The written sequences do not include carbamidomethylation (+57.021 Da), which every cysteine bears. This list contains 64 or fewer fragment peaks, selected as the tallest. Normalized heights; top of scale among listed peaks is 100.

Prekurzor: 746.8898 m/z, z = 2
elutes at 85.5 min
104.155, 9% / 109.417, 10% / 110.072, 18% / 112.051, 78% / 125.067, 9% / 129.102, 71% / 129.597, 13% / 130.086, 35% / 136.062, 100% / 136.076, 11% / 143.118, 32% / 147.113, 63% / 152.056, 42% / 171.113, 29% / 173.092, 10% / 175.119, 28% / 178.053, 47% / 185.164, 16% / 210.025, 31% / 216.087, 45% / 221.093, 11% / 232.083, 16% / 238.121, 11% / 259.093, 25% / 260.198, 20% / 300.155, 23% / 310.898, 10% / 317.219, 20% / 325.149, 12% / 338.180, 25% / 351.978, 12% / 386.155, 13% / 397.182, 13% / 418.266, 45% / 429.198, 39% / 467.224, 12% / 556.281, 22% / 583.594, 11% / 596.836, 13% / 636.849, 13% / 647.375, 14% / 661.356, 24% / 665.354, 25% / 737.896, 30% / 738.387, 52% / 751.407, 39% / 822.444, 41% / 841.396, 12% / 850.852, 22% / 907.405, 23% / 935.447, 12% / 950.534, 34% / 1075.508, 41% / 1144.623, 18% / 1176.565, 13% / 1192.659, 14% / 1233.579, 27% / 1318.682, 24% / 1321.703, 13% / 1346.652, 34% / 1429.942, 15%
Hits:
  YGQNDERVITGLK: 99%
Molecular formula: C64H105N19O22; Theoretical neutral mass: 1491.7682 Da; Precursor mass error: -2.1 ppm; Share of listed intensity explained: 35%; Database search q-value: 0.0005; Source protein: Small ribosomal subunit protein uS8 (rpsH, P66629); Protein positions: 66-78; Neutral mass: 1491.765 Da; Order taken from the database: N4-I9
Identified fragments: y1-H2O at 129.10, y1 at 147.11, parent-NH3²⁺ at 738.39, y4 at 418.27, b9 at 1075.51, y1-NH3 at 130.09, b12 at 1346.65, parent-H2O²⁺ at 737.90, b11 at 1233.58, y12²⁺ at 665.35, a12 at 1318.68, y2 at 260.20, y3 at 317.22, y10 at 1144.62, y11²⁺ at 636.85, b10 at 1176.57, b2 at 221.09, imm. Y at 136.08

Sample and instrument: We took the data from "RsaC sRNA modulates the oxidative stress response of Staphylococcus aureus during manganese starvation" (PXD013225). Taxonomy: Staphylococcus aureus. Sample details: material: cytoplasmic proteins; method: label-free nanoLC-MS/MS. The enzyme used for digestion was trypsin.